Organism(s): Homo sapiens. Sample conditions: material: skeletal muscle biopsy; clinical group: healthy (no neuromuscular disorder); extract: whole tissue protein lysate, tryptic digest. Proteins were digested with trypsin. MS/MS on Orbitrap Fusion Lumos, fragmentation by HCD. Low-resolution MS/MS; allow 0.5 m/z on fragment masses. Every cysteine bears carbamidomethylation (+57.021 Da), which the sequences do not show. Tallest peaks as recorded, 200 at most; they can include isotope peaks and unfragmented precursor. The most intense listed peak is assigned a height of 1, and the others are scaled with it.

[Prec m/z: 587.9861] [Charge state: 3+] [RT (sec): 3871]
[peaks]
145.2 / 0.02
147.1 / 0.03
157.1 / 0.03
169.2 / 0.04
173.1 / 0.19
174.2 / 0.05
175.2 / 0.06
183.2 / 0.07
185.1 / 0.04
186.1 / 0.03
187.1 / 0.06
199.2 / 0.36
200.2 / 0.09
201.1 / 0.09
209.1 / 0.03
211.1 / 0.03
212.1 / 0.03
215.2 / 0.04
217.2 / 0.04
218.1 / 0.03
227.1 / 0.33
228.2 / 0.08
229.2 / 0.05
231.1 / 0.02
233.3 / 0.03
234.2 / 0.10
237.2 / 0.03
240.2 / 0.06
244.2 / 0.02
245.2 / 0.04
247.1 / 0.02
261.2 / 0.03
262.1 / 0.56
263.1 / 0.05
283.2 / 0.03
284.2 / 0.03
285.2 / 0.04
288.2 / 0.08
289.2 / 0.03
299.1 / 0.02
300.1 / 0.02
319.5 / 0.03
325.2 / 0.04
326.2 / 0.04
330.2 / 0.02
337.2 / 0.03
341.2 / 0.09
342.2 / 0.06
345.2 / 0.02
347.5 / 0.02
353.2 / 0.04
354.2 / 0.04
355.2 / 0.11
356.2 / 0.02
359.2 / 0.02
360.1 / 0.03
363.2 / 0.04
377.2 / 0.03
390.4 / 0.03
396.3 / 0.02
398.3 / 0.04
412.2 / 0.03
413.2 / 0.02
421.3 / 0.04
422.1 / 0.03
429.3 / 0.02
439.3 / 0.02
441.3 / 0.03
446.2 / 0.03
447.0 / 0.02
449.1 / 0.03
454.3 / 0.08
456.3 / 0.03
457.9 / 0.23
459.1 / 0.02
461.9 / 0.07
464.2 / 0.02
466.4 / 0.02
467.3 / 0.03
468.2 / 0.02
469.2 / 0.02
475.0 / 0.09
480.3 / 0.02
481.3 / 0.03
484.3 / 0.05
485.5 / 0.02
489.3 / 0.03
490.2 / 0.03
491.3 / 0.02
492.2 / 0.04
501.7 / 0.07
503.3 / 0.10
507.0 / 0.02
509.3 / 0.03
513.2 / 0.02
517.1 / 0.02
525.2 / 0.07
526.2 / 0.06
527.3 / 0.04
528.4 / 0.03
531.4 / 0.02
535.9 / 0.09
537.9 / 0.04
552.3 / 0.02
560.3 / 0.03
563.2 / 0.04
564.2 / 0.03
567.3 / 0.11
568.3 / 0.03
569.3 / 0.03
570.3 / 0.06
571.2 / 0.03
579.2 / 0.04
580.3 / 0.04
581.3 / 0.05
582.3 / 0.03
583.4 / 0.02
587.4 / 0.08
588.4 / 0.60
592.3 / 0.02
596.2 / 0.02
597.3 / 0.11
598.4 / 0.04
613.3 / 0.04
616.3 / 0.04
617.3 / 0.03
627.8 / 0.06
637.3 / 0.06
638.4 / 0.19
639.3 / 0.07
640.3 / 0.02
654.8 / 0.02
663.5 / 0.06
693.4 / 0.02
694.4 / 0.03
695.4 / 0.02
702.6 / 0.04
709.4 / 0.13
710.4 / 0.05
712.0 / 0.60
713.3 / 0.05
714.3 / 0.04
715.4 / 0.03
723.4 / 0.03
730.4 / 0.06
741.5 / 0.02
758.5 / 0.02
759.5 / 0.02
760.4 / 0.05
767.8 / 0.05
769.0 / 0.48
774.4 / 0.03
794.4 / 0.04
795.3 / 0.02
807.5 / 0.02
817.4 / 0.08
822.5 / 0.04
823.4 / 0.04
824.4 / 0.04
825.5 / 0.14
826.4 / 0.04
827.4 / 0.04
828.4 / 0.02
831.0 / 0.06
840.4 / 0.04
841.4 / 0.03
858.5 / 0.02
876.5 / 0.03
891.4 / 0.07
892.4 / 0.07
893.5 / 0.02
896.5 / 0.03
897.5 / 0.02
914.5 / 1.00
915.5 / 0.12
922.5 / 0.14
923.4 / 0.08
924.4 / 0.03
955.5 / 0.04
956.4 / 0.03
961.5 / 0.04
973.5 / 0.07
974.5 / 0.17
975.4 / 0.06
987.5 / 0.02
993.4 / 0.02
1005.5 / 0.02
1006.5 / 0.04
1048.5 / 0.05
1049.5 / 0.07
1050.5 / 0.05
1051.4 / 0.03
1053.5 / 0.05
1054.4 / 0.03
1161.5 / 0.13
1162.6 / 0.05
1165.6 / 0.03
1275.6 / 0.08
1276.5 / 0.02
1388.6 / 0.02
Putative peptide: AQFHLPLDMAALVHAK
Match probability: 90%
Other contenders: -
Modifications: none
Mass error: -1.8 ppm
Share of listed intensity explained: 12%
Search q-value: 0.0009
Species: Homo sapiens
Precursor neutral mass: 1760.936 Da
Residues whose order the peaks leave open: A1-H4, H14-A15
Annotated peaks:
y1 +K	147.1
y3 +HA	355.2
y4 +V	454.3
y5 +L	567.3
y6 +A	638.4
y7 +A	709.4
y8 +M	840.4
y9 +D	955.5
y11 +PL	1165.6
b4	484.3
b5 +L	597.3
b6 +P	694.4
b7 +L	807.5
b8 +D	922.5
b9 +M	1053.5
y3 iso1	356.2
b4 iso1	485.5
y5 iso1	568.3
y6 iso1	639.3
y7 iso1	710.4
b8 iso1	923.4
y9 iso1	956.4
b9 iso1	1054.4